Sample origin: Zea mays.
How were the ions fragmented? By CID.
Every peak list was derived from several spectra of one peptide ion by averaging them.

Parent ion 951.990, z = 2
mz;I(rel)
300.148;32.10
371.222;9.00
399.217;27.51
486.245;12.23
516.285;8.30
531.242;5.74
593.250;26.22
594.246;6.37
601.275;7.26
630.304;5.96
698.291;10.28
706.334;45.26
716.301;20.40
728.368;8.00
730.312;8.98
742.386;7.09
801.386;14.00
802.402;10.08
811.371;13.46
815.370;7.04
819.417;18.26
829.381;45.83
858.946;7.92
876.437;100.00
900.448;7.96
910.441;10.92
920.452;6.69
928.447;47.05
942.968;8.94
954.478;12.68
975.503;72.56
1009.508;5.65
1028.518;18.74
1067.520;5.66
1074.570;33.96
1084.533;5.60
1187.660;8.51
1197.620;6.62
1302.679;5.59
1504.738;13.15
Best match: GELVSDN[Deamidated]LVVGIIDEAMK
Est. probability: 99%
Mods: deamidation on N7 | Residues whose order the peaks leave open: G1-E2, D14-K18
Fragment assignments: y5 = 593.25, y6 +I = 706.33, y7 +I = 819.42, y8 +G = 876.44, y9 +V = 975.50, y10 +V = 1074.57, y11 +L = 1187.66, y12 +N[Deamidated] = 1302.68, y14 +SD = 1504.74, y15^2+ +V = 802.40, y16^2+ +L = 858.95, b3 +GEL = 300.15, b4 +V = 399.22, b5 +S = 486.25, b6 +D = 601.28, b7 +N[Deamidated] = 716.30, b8 +L = 829.38, b9 +V = 928.45, b11 +VG = 1084.53, b12 +I = 1197.62, b7-H2O = 698.29, b8-H2O = 811.37, b9-H2O = 910.44, b10-H2O = 1009.51, b11-NH3 = 1067.52, a4 = 371.22, a8 = 801.39, a9 = 900.45, prec-H2O^2+ = 942.97, y5 isotope = 594.25